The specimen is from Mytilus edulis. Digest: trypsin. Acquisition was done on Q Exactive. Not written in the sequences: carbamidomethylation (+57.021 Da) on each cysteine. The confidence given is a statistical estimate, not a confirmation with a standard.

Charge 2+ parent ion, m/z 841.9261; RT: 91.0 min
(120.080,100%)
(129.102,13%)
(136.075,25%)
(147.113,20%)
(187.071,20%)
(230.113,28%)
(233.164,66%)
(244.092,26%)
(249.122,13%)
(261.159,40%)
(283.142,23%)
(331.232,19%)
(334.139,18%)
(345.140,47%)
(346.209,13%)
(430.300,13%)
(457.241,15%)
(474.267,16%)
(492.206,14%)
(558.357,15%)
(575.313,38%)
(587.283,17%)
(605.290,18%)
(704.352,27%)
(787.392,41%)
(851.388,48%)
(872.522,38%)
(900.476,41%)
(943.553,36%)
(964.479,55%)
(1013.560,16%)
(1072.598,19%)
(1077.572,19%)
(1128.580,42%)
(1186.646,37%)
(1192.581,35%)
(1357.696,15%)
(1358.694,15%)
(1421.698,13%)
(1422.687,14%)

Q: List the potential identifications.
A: GEFYNEASNLQVAIK 0.99

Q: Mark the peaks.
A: 120.080 (F immonium) | 129.102 (y1-H2O) | 136.075 (Y immonium) | 147.113 (y1) | 187.071 (b2) | 331.232 (y3) | 334.139 (b3) | 430.300 (y4) | 558.357 (y5) | 872.522 (y8) | 943.553 (y9) | 1072.598 (y10) | 1186.646 (y11)
Likely interfering peptide: IFTQDIIM[Oxidation]ETQQAK/2 at m/z 841.43, with 261.159 (b2) | 346.209 (y3) | 474.267 (y4) | 575.313 (y5) | 605.290 (b5) | 704.352 (y6) | 851.388 (y7) | 964.479 (y8) | 1192.581 (y10) | 1421.698 (y12)